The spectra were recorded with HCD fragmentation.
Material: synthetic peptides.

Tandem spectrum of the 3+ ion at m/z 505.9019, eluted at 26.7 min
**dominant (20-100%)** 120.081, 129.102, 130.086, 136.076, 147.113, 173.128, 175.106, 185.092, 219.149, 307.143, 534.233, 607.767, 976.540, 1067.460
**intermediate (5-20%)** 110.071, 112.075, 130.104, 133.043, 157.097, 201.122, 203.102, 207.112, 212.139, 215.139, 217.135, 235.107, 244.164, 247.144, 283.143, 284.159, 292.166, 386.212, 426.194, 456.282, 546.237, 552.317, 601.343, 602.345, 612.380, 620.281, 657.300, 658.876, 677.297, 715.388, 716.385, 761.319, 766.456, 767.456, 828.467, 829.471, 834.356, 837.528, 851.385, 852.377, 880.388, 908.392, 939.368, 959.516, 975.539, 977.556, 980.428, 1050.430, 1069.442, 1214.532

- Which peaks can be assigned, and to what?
  y1 at 147.113; y2 at 307.143; y6 at 851.385; y6++ at 426.194; y7 at 980.428; y8 at 1067.460; y8++ at 534.233; y9 at 1214.532; y9++ at 607.767; y10++ at 657.300; b2 at 203.102; y1-H2O at 129.102; y1-NH3 at 130.086; y4-H2O at 546.237; y6-NH3 at 834.356; y8-NH3 at 1050.430; b2-H2O at 185.092; b3-H2O at 284.159; a2 at 175.106; internal TV-CO at 173.128; internal TV at 201.122; internal FS-CO at 207.112; internal FS at 235.107; immonium F at 120.081; immonium C(cam) at 133.043; y1-H2O iso1 at 130.104

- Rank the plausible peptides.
  1. TTVFSEMRQEC[Carbamidomethyl]K (99%)
Probable co-eluting peptide: VFYKFLNSNRPK (3+), giving y2 at 244.164; b2 at 247.144; y5 at 601.343; y6 at 715.388; y7 at 828.467; y8 at 975.539